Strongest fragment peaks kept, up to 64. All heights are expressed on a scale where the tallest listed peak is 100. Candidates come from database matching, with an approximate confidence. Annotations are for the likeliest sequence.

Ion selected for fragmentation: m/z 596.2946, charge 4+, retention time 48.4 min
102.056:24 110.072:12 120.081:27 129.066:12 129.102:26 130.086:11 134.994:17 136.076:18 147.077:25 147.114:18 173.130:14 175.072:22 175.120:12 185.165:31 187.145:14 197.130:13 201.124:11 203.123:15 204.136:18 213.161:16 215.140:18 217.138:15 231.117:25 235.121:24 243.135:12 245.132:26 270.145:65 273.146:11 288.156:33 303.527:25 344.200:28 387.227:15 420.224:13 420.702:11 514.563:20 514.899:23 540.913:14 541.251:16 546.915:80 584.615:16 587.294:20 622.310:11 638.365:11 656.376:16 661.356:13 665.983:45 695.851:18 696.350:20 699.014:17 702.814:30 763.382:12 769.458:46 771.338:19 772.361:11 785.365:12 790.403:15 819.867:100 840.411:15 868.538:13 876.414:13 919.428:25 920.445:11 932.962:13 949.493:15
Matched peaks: y15^2+ (819.867) | y15^3+ (546.915) | b3-H2O (270.145) | y18^3+ (665.983) | b3 (288.156) | int(LV-CO) (185.165) | y13^2+ (702.814) | int(LVM) (344.200) | int(ML) (245.132) | a2 (147.077) | int(VM) (231.117) | E immonium (102.056) | int(PH) (235.121) | y14^3+ M+1 (514.899) | b2 (175.072) | y14^3+ (514.563) | y14^2+ (771.338) | Y immonium (136.076) | y19^3+ (699.014) | y16^3+ (584.615) | int(LV) (213.161) | y8 (840.411) | int(ML-CO) (217.138) | int(VM-CO) (203.123) | b4 (387.227) | int(SL-CO) (173.130) | y16^2+ (876.414) | y4 (420.224) | y17^2+ (932.962) | H immonium (110.072) | y1 (175.120) | b14-NH3^2+ (763.382) | y8^2+ (420.702) | y17^3+ (622.310) | int(SL) (201.124)
Ranking:
1) SSLVMLLPHSYEGQGPEHSSAR	very high
PTMs: none
Explained intensity: 64%
Backbone bonds with an ion: 11 of 21
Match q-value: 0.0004
Protein: 2-oxoglutarate dehydrogenase E1 component (odhA, A0ABT6TET2)
Stretches of unproven order: S10-Q14, G15-H18, S19-A21
Apparently also in the isolation window: DRIAISIVEEAEKEGK (3+), giving y1 (147.114) | y2 (204.136) | b6 (656.376) | y6 (661.356) | b7 (769.458) | y7 (790.403)

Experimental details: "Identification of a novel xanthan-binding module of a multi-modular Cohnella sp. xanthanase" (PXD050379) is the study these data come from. Material from Cohnella sp. was analysed. Recorded for this sample: strain: 56 VKM B-36720; genome: JAZDQE000000000; material: culture supernatant (secretome); extract: in-gel tryptic digest. Proteolysis was carried out with trypsin. Spectra were acquired by HCD fragmentation; the instrument was Q Exactive HF.